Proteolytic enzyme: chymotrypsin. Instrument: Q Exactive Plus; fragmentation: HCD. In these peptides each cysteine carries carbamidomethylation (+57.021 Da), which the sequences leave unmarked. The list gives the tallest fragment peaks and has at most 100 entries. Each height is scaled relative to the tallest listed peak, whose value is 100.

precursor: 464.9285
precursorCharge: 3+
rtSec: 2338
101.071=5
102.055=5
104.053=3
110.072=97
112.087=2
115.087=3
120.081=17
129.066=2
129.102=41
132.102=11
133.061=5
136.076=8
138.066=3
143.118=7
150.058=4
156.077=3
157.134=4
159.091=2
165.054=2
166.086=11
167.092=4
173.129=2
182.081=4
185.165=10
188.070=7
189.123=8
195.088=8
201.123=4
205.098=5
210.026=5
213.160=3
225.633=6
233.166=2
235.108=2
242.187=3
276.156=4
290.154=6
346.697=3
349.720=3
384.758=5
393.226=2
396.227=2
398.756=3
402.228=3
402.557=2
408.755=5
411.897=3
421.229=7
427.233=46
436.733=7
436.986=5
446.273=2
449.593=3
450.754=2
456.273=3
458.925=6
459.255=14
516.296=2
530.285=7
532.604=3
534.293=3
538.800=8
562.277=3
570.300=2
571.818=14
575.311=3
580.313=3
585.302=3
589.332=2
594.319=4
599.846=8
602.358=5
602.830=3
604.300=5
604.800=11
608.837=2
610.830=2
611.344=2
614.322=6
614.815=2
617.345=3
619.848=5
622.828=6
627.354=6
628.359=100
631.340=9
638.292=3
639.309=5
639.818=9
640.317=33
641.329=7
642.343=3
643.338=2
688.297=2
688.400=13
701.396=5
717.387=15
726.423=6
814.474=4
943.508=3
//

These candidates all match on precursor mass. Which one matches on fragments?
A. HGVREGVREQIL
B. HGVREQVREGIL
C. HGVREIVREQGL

Candidate C. Count of matched b and y ions: 9 for A, 9 for B and 15 for C.

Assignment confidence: 99%
Explained peaks: imm. Q (101.071); imm. E (102.055); imm. H (110.072); imm. R-NH3 (112.087); y1 (132.102); a2 (167.092); internal IV-CO (185.165); y2 (189.123); b2 (195.088); internal IV (213.160); b4^2 (225.633); b5^2 (290.154); b6^2 (346.697); b7^2 (396.227); p-H2O^3 (458.925); p-NH3^3 (459.255); b9-NH3^2 (530.285); b9^2 (538.800); b5-NH3 (562.277); y5-NH3 (585.302); b10-NH3^2 (594.319); y10^2 (599.846); b10^2 (602.830); y11-NH3^2 (619.848); b11-NH3^2 (622.828); y11^2 (628.359); b11^2 (631.340); y6 (701.396); y7 (814.474); y8 (943.508)